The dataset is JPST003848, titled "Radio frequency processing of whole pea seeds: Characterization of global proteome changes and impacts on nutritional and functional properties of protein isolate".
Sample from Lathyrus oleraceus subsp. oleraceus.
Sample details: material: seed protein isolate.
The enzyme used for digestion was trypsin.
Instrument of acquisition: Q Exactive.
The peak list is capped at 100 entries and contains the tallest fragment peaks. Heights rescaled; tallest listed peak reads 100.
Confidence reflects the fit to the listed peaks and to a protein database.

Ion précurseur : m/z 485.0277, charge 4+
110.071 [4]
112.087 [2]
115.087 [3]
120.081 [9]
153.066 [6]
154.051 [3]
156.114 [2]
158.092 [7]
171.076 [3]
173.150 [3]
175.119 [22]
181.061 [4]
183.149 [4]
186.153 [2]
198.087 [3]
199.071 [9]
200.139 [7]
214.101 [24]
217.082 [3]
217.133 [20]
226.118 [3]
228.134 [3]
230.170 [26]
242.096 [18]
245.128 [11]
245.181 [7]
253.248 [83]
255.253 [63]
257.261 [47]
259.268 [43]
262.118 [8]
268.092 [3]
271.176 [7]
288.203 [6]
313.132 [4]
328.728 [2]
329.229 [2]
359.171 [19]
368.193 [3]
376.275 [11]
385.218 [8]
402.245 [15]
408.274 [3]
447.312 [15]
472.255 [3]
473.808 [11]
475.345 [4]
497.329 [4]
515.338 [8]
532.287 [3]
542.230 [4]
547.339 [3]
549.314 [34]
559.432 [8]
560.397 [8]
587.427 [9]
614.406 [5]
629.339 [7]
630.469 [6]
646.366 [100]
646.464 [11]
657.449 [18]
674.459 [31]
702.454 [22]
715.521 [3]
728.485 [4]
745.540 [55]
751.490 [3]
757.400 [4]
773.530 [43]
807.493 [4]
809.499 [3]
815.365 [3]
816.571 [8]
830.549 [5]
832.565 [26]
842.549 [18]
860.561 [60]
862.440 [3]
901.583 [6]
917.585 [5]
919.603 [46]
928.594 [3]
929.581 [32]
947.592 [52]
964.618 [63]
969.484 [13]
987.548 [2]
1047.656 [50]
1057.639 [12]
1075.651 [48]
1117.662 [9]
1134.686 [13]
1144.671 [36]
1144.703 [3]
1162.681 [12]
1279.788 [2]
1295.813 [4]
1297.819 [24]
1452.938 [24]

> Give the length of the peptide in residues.
13 amino acid residues.

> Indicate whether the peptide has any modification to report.
Yes. Mods: a TMT 6/10/11-plex tag on the N-terminus and a TMT 6/10/11-plex tag on K1.

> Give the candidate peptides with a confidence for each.
1. [+229.1629]-K[+229.1629]SVSSQSEPFNLR 99%

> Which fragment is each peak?
112.087 [R-NH3 immonium]; 120.081 [F immonium]; 158.092 [y1-NH3]; 175.119 [y1]; 199.071 [SE-H2O internal]; 200.139 [NL-CO internal]; 217.082 [SE internal]; 217.133 [PF-CO internal]; 228.134 [NL internal]; 230.170 [whole tag]; 245.128 [PF internal]; 262.118 [FN internal]; 271.176 [y2-NH3]; 288.203 [y2]; 328.728 [b2-H2O++]; 359.171 [PFN internal]; 385.218 [y3-NH3]; 402.245 [y3]; 472.255 [PFNL internal]; 532.287 [y4-NH3]; 549.314 [y4]; 559.432 [a1]; 587.427 [b1]; 629.339 [y5-NH3]; 646.366 [y5]; 646.464 [a2]; 674.459 [b2]; 745.540 [a3]; 757.400 [y6-H2O]; 773.530 [b3]; 832.565 [a4]; 842.549 [b4-H2O]; 860.561 [b4]; 862.440 [y7]; 919.603 [a5]; 929.581 [b5-H2O]; 947.592 [b5]; 1047.656 [a6]; 1057.639 [b6-H2O]; 1075.651 [b6]; 1134.686 [a7]; 1144.671 [b7-H2O]; 1162.681 [b7]

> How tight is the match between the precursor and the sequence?
That is an error of +1.7 ppm, since the calculated m/z is 485.0269.

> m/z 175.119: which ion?
Peak m/z 175.119 -> y1: the last residue (R), charge 1+.